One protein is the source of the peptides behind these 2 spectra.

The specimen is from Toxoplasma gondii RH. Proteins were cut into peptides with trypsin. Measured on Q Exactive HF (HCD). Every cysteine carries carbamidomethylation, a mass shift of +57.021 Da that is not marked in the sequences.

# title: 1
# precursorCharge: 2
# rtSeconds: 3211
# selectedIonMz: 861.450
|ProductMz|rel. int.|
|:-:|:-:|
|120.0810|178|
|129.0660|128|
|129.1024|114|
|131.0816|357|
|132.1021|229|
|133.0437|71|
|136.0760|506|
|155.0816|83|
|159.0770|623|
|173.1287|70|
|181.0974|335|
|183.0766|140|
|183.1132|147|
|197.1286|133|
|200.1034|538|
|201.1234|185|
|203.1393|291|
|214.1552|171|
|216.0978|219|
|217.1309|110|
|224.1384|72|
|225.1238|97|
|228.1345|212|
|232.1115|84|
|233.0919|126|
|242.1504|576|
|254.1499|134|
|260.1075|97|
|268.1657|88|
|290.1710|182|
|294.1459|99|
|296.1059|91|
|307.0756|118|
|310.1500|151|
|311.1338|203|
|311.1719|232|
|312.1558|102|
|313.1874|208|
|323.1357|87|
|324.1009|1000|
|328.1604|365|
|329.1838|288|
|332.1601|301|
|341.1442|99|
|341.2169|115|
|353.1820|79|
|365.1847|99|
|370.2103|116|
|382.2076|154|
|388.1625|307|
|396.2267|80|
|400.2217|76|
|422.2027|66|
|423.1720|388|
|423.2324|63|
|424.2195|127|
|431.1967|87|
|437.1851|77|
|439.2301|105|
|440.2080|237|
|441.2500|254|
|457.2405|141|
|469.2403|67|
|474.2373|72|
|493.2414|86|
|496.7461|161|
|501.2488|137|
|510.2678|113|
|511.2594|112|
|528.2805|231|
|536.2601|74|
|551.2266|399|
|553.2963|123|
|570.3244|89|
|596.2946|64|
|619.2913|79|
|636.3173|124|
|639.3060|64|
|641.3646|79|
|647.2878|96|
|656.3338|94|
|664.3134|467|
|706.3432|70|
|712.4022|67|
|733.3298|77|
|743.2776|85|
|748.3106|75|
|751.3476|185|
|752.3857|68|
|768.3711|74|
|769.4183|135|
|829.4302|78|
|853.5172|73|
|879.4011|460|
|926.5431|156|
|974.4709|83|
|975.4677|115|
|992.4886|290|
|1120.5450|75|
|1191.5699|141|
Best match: YCVQLSQIQAQISAL
Assignment confidence: high, 99%
Fragment assignments: y1 at 132.1021; y2 at 203.1393; y3 at 290.1710; b2 at 324.1009; b3 at 423.1720; b4 at 551.2266; b5 at 664.3134; b6 at 751.3476; b7 at 879.4011; b8 at 992.4886; b9 at 1120.5450; y7-H2O at 712.4022; b5-NH3 at 647.2878; b6-H2O at 733.3298; b8-H2O at 974.4709; b8-NH3 at 975.4677; a2 at 296.1059; a5 at 636.3173; QLS-H2O internal at 311.1719; IQA internal at 313.1874; QAQ internal at 328.1604; QLS internal at 329.1838; VQL internal at 341.2169; QIQ internal at 370.2103; CVQ internal at 388.1625; AQIS internal at 400.2217; QLSQ internal at 457.2405; CVQL internal at 501.2488; immonium C(cam) at 133.0437; immonium Y at 136.0760

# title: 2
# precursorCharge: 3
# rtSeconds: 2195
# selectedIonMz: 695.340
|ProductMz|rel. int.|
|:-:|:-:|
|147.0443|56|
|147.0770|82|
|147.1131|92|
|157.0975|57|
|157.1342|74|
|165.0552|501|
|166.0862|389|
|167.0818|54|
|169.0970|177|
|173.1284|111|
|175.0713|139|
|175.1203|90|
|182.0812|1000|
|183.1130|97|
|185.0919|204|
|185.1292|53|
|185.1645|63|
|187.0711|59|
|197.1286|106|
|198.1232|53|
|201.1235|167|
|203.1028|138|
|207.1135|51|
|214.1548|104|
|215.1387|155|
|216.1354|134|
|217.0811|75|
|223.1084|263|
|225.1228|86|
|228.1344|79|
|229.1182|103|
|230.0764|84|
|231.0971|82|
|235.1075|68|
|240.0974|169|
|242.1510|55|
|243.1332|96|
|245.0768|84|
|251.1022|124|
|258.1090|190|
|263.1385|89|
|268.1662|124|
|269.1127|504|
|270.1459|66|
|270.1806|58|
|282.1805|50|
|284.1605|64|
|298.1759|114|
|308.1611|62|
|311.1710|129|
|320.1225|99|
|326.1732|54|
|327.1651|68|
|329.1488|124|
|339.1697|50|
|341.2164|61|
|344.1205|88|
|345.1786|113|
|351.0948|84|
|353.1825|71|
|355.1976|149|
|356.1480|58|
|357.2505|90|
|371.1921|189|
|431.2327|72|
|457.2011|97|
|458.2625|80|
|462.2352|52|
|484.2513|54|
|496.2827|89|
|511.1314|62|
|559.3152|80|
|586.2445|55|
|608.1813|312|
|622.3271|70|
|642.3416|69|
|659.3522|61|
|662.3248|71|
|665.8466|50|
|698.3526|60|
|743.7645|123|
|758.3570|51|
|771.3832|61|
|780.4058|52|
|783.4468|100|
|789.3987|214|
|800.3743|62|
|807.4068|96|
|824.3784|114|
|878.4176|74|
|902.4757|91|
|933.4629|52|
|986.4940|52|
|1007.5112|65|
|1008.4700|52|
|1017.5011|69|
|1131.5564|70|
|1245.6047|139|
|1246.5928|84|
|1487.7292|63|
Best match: SKELTTEIDNNIEQISSY
Assignment confidence: high, 99%
Fragment assignments: y1 at 182.0812; y2 at 269.1127; y3 at 356.1480; b2 at 216.1354; b3 at 345.1786; b4 at 458.2625; b5 at 559.3152; b7 at 789.3987; b8 at 902.4757; b9 at 1017.5011; b10 at 1131.5564; b11 at 1245.6047; b13 at 1487.7292; y2-H2O at 251.1022; b2-H2O at 198.1232; b3-H2O at 327.1651; b6-H2O at 642.3416; b7-H2O at 771.3832; DNN internal at 344.1205; IEQ-H2O internal at 353.1825; IEQ internal at 371.1921

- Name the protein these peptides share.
  Keratin, type I cytoskeletal 10 (KRT10, P13645, Homo sapiens).

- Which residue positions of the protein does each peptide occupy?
  SKELTTEIDNNIEQISSY (344-361), YCVQLSQIQAQISAL (400-414).

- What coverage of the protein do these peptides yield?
  33 of the 584 residues, or 6%.